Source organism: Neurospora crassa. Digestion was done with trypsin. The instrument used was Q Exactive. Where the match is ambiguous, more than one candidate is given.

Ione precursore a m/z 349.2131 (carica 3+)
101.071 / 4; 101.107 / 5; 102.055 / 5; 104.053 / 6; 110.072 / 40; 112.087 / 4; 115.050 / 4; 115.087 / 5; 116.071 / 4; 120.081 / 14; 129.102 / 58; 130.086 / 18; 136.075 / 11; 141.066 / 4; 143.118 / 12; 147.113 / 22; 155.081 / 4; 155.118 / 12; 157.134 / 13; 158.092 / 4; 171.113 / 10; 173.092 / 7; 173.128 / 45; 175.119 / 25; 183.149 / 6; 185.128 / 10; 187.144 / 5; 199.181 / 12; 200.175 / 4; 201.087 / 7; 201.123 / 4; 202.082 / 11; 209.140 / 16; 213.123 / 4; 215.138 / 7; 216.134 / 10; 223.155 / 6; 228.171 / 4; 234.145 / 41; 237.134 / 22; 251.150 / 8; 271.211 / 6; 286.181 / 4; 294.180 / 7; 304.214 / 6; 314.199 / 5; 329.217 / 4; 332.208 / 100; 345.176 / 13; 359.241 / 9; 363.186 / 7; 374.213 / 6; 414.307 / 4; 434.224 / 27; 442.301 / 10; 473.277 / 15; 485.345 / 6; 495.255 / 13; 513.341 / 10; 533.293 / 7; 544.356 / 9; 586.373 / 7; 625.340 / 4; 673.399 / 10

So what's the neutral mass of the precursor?
1044.617 Da, from (m/z − 1.00728) × 3.

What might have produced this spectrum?
  KVTLAVAESK - 99%

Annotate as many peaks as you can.
101.107 a1; 102.055 imm E; 129.102 y1-H2O; 130.086 y1-NH3; 147.113 y1; 173.092 y3-H2O^2+; 200.175 a2; 216.134 y2-H2O; 228.171 b2; 234.145 y2; 329.217 b3; 345.176 y3-H2O; 363.186 y3; 414.307 a4; 434.224 y4; 442.301 b4; 485.345 a5; 513.341 b5; 533.293 y5

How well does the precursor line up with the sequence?
m/z (calc) = 349.2132; error = -0.4 ppm.

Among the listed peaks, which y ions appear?
y1, y2, y3, y4 and y5.

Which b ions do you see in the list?
b2, b3, b4 and b5.

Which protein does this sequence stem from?
Nucleolar protein 58 (nop-58, Q8X066), residues 85 to 94.